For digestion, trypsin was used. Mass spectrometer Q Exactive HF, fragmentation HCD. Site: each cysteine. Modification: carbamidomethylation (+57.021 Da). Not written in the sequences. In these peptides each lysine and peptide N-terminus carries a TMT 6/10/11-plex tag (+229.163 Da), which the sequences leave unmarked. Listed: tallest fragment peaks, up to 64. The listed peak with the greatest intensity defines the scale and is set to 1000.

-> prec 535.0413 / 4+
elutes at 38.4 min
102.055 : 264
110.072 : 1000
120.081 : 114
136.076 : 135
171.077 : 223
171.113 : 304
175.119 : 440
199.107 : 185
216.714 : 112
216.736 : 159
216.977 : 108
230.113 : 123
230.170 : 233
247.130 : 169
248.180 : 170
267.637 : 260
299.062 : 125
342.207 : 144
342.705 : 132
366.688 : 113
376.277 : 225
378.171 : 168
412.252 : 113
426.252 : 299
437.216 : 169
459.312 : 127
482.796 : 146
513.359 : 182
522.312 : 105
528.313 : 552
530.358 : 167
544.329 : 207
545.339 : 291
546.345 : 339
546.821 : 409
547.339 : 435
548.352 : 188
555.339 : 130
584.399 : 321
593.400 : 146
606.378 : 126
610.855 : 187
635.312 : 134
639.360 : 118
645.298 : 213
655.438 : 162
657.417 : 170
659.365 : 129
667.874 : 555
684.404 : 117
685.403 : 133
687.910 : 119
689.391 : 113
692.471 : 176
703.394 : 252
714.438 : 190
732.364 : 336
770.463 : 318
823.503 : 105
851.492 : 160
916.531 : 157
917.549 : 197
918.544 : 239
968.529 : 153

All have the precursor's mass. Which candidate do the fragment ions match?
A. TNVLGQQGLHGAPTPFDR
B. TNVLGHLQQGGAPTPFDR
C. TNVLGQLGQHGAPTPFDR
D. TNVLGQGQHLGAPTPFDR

Best fit: B

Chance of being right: 99%
Ions assigned:
110.072,imm H
120.081,imm F
175.119,y1
230.170,whole tag
267.637,y4++
366.688,y6++
426.252,b6++
437.216,y3
482.796,b7++
544.329,b3
546.821,b8++
610.855,b9++
635.312,y5
639.360,b10++
657.417,b4
659.365,b11-NH3++
667.874,b11++
703.394,b12++
714.438,b5
732.364,y6
823.503,a6
851.492,b6